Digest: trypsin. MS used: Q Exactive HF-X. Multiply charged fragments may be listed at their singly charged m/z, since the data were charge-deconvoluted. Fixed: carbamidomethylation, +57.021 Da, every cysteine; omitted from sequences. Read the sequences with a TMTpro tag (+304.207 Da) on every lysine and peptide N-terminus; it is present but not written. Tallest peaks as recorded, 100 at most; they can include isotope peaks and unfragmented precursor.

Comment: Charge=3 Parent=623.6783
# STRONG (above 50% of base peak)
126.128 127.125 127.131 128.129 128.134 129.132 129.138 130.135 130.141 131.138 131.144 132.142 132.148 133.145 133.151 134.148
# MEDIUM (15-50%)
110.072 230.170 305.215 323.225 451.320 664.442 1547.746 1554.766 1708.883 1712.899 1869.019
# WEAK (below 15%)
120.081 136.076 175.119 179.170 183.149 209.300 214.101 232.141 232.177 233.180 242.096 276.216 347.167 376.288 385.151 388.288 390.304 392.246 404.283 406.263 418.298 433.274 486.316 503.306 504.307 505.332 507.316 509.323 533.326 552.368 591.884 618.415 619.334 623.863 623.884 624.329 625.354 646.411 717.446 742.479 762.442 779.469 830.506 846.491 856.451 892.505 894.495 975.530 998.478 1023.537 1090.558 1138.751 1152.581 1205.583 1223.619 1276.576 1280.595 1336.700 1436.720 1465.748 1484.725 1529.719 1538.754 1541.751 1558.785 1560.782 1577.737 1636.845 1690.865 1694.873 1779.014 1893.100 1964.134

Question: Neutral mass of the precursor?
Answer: Taking the proton mass 1.00728 off the m/z and then multiplying by 3 gives 1868.013 Da.

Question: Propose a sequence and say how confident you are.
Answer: VELAEEDDGRK
Probability correct: 0.99

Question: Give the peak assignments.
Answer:
* 451.320 = y1
* 664.442 = y3
* 779.469 = y4
* 894.495 = y5
* 1023.537 = y6
* 1152.581 = y7
* 1223.619 = y8
* 1336.700 = y9
* 1465.748 = y10
* 404.283 = b1
* 533.326 = b2
* 646.411 = b3
* 717.446 = b4
* 846.491 = b5
* 975.530 = b6
* 1090.558 = b7
* 1205.583 = b8
* 762.442 = y4-NH3
* 376.288 = a1
* 505.332 = a2
* 618.415 = a3
* 1869.019 = prec
* 305.215 = tag ion
* 126.128 = reporter
* 127.125 = reporter
* 127.131 = reporter
* 128.129 = reporter
* 128.134 = reporter
* 129.132 = reporter
* 129.138 = reporter
* 130.135 = reporter
* 130.141 = reporter
* 131.138 = reporter
* 131.144 = reporter
* 132.142 = reporter
* 132.148 = reporter
* 133.145 = reporter
* 133.151 = reporter
* 134.148 = reporter

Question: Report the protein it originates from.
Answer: non-specific serine/threonine protein kinase (WNK2, A0A9F5IXS3), residues 50 to 60.

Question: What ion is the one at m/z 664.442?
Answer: At m/z 664.442: y3, corresponding to the last 3 residues (GRK), charge 1+.

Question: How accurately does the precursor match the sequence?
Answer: The mass error is -0.3 ppm, as the calculated m/z is 623.6785.

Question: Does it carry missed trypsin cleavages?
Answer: n = 1; after R10.